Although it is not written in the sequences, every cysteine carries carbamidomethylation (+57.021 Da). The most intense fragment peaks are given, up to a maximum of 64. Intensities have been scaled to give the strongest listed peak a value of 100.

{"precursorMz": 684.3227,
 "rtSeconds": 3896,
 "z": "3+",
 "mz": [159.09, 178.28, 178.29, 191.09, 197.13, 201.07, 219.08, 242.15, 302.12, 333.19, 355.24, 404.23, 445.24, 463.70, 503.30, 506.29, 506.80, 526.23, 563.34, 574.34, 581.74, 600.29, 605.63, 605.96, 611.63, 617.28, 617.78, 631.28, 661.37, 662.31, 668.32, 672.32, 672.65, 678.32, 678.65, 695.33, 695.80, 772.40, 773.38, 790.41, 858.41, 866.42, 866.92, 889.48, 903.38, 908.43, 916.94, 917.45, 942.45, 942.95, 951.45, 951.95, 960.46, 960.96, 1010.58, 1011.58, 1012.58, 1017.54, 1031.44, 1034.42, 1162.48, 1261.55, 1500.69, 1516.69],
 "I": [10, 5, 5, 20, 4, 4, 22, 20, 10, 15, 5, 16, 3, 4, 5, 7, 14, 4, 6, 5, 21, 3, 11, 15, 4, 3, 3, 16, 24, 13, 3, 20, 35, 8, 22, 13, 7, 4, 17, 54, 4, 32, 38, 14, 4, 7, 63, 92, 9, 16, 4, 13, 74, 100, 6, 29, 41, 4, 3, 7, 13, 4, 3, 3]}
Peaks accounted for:
y2+	333.19
y3+	404.23
y4+	503.30
y5+	574.34
y6+	661.37
y7+	790.41
y8+	889.48
y8++	445.24
y9+	1017.54
y12++	695.33
y13++	773.38
y14++	866.42
y15++	916.94
y15+++	611.63
y16++	960.46
b2+	219.08
b5+	662.31
b8+	1034.42
b9+	1162.48
b9++	581.74
b10+	1261.55
b10++	631.28
b11++	695.80
y7-H2O+	772.40
y15-NH3++	908.43
y16-H2O++	951.45
y16-NH3++	951.95
b2-H2O+	201.07
b3-H2O+	302.12
a2+	191.09
p-H2O+++	678.32
p-NH3+++	678.65
internal-AVA	242.15
imm(W)	159.09
y14++ isotope	866.92
y15++ isotope	917.45
y16++ isotope	960.96
Proposed peptide: MSTWRPCDQVESAVAWK [0.99]
Chemical formula: C89H135N25O27S2
Calculated mass: 2049.9401 Da
Precursor mass error: +3.0 ppm
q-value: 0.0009
Protein: Transketolase 1 (tktA, P27302)
Location: 488-504
Organism: Escherichia coli

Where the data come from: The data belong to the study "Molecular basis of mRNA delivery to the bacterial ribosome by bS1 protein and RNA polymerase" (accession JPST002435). The specimen is from Escherichia coli. Recorded for this sample: fraction: peptide SEC fraction 11. The digesting enzyme was trypsin. Run on Orbitrap Fusion Lumos, fragmented with HCD.